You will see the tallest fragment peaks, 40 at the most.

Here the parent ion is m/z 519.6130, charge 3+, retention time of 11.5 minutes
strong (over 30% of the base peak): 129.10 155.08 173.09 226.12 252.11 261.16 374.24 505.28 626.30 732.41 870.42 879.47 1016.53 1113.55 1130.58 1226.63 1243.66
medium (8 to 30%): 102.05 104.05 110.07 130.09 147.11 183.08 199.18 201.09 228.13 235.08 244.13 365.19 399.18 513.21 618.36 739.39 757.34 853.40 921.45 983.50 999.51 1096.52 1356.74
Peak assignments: 102.05 a1 | 104.05 imm. M | 110.07 imm. H | 129.10 y1-H2O | 130.09 y1-NH3 | 147.11 y1 | 173.09 a2 | 183.08 b2-H2O | 201.09 b2 | 228.13 IN internal | 244.13 y2-NH3 | 252.11 NH internal | 261.16 y2 | 365.19 INH internal | 374.24 y3 | 399.18 NHF internal | 505.28 y4 | 618.36 y5 | 732.41 y6 | 879.47 y7 | 921.45 b8-H2O | 999.51 y8-NH3 | 1016.53 y8 | 1113.55 y9-NH3 | 1130.58 y9 | 1226.63 y10-NH3 | 1243.66 y10 | 1356.74 y11
Call: EALINHFNLMINK
Confidence in the match: 0.99
Theoretical neutral mass: 1555.8181 Da
Mass error: -0.6 ppm

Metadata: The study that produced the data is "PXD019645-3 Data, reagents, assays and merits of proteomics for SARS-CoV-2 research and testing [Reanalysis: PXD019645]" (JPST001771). Digestion protease: trypsin. For these measurements the instrument was Orbitrap Fusion Lumos.